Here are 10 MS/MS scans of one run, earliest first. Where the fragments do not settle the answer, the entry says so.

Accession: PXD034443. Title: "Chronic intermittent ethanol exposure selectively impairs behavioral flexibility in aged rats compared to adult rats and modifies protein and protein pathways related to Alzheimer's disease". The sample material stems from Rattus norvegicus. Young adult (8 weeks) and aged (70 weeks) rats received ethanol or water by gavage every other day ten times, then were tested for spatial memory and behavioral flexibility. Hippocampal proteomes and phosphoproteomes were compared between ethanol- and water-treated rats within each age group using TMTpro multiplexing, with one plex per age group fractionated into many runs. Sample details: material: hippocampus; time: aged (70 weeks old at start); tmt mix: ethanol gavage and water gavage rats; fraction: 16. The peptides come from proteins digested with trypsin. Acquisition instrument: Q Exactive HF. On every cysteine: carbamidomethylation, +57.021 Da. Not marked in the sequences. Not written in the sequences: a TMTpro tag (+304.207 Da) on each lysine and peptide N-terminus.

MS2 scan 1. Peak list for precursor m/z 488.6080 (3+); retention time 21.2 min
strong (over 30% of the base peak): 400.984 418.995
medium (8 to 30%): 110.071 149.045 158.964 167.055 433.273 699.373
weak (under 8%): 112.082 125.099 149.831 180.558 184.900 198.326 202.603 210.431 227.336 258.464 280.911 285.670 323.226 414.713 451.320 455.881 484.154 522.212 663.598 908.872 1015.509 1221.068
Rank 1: QHEEANK
Confidence in the match: moderate
Peak annotations:
  451.320 y1+
  433.273 b1+
  285.670 b2++
  699.373 b3+
  414.713 b4++
  110.071 immonium H

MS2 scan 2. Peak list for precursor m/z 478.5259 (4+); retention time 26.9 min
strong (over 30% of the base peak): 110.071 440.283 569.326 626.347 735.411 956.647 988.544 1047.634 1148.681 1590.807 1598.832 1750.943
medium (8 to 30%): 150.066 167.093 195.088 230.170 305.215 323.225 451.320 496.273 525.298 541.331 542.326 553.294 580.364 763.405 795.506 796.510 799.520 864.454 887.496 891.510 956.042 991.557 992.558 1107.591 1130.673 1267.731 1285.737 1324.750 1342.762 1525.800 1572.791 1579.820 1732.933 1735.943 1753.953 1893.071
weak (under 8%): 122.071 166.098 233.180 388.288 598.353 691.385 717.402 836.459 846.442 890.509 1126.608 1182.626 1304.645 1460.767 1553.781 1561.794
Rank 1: no confident match

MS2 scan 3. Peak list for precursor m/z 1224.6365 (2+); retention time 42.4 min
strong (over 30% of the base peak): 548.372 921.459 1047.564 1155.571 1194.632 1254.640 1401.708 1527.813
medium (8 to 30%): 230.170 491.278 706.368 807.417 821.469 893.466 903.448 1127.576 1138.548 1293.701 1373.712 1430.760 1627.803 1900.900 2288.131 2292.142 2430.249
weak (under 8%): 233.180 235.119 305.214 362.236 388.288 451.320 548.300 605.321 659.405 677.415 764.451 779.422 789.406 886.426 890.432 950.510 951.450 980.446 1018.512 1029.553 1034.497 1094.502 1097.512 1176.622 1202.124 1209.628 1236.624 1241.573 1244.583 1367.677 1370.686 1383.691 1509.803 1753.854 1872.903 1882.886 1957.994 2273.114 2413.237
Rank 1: GEGGTTNPHVFPEGSEPK
Confidence in the match: very strong
Peak annotations:
  451.320 y1+
  548.372 y2+
  677.415 y3+
  764.451 y4+
  821.469 y5+
  950.510 y6+
  1047.564 y7+
  1194.632 y8+
  1293.701 y9+
  1430.760 y10+
  1527.813 y11+
  1957.994 y16+
  362.236 b1+
  491.278 b2+
  548.300 b3+
  605.321 b4+
  706.368 b5+
  807.417 b6+
  921.459 b7+
  1018.512 b8+
  1155.571 b9+
  1254.640 b10+
  1401.708 b11+
  1627.803 b13+
  886.426 b15++
  1900.900 b16+
  659.405 y3-H2O+
  1029.553 y7-H2O+
  1176.622 y8-H2O+
  1509.803 y11-H2O+
  789.406 b6-H2O+
  903.448 b7-H2O+
  1138.548 b9-NH3+
  1236.624 b10-H2O+
  1383.691 b11-H2O+
  1753.854 b15-H2O+
  1882.886 b16-H2O+
  779.422 a6+
  893.466 a7+
  1127.576 a9+
  1373.712 a11+
  1872.903 a16+
  235.119 int(PH)
  305.214 tag ion

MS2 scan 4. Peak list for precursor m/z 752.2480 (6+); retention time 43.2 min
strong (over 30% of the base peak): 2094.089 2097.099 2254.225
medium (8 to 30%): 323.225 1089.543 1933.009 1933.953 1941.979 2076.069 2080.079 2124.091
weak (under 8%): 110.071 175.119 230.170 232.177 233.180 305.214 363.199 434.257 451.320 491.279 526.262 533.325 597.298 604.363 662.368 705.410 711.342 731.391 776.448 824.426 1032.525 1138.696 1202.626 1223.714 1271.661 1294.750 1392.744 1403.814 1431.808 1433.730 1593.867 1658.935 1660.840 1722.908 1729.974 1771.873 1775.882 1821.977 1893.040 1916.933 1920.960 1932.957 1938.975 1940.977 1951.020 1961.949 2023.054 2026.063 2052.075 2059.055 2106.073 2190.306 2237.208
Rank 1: unassigned

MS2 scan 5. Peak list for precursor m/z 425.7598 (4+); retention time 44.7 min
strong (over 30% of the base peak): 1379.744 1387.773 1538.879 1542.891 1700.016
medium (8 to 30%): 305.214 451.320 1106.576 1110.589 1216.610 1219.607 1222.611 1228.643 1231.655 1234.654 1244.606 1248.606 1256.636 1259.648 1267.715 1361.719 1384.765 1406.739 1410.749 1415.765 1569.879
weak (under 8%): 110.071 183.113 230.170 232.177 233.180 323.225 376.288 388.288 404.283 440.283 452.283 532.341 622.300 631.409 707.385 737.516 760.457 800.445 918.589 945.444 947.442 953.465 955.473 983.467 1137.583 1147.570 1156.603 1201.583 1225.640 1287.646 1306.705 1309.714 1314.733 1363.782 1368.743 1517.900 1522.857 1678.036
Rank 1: unknown

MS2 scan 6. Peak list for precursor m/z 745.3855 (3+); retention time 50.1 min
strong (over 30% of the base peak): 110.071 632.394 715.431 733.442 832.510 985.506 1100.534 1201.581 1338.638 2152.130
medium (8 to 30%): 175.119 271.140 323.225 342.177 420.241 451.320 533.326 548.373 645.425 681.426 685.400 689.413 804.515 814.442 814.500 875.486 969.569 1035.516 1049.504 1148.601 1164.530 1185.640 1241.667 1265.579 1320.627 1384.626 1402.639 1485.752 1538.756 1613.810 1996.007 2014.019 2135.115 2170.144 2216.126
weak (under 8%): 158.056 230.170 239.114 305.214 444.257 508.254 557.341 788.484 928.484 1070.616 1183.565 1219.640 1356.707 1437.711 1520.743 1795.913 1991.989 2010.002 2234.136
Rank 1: DLVTVHTDGNEQLSVM[Oxidation]R
Confidence in the match: very strong
Peak annotations:
  175.119 y1+
  508.254 y4+
  1049.504 y9+
  1164.530 y10+
  1265.579 y11+
  1402.639 y12+
  420.241 b1+
  533.326 b2+
  632.394 b3+
  733.442 b4+
  832.510 b5+
  969.569 b6+
  1070.616 b7+
  1185.640 b8+
  1356.707 b10+
  1485.752 b11+
  1613.810 b12+
  444.257 y4-CH4SO+
  557.341 y5-CH4SO+
  685.400 y6-CH4SO+
  814.442 y7-CH4SO+
  928.484 y8-CH4SO+
  985.506 y9-CH4SO+
  1100.534 y10-CH4SO+
  1201.581 y11-CH4SO+
  1338.638 y12-CH4SO+
  1384.626 y12-H2O+
  1437.711 y13-CH4SO+
  1538.756 y14-CH4SO+
  715.431 b4-H2O+
  814.500 b5-H2O+
  1795.913 b14-H2O+
  804.515 a5+
  2234.136 p+
  239.114 int(HT)
  110.071 immonium H
  305.214 tag ion

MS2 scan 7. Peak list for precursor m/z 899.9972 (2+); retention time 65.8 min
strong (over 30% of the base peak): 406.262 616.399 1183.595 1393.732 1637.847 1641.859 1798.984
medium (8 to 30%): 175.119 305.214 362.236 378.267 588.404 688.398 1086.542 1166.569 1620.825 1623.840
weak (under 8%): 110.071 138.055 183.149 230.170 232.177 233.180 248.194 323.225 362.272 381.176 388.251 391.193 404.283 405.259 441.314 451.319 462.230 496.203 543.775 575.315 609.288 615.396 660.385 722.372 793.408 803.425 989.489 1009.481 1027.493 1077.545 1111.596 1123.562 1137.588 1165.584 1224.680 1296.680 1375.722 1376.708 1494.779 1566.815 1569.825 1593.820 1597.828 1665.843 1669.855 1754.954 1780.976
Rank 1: TPLPPGEDIIASER
Confidence in the match: very strong
Peak annotations:
  175.119 y1+
  391.193 y3+
  462.230 y4+
  575.315 y5+
  688.398 y6+
  803.425 y7+
  989.489 y9+
  1086.542 y10+
  543.775 y10++
  1183.595 y11+
  1296.680 y12+
  1393.732 y13+
  406.262 b1+
  616.399 b3+
  1111.596 b8+
  1224.680 b9+
  1165.584 y11-H2O+
  1166.569 y11-NH3+
  1375.722 y13-H2O+
  1376.708 y13-NH3+
  378.267 a1+
  588.404 a3+
  1798.984 p+
  381.176 int(PPGE)
  496.203 int(PPGED)
  609.288 int(PPGEDI)
  305.214 tag ion

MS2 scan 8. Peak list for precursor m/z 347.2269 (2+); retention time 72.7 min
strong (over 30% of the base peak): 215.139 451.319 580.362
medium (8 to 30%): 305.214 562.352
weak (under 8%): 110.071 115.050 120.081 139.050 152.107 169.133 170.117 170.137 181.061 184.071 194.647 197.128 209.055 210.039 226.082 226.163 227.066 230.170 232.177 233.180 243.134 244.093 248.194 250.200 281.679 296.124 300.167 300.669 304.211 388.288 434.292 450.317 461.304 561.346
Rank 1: no confident match

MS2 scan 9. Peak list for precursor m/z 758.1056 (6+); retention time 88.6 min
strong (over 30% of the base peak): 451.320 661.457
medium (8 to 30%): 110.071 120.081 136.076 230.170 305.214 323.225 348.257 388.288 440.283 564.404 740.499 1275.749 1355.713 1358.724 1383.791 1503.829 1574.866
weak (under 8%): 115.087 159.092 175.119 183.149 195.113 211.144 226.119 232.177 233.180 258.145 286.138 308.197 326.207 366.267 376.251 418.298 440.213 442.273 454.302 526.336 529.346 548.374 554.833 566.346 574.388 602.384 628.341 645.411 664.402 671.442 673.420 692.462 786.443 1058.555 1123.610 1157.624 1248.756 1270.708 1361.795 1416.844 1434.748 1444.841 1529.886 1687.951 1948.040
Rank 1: no reliable match

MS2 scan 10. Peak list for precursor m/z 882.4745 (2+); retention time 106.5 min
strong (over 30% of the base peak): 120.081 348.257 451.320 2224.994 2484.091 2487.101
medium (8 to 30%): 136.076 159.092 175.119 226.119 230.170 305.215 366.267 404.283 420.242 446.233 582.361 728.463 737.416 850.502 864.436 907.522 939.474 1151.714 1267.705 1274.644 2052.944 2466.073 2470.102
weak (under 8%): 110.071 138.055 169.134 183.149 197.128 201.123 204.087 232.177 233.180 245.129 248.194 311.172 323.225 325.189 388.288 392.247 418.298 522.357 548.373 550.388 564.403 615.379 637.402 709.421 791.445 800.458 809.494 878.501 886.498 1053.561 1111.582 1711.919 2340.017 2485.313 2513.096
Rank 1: no confident match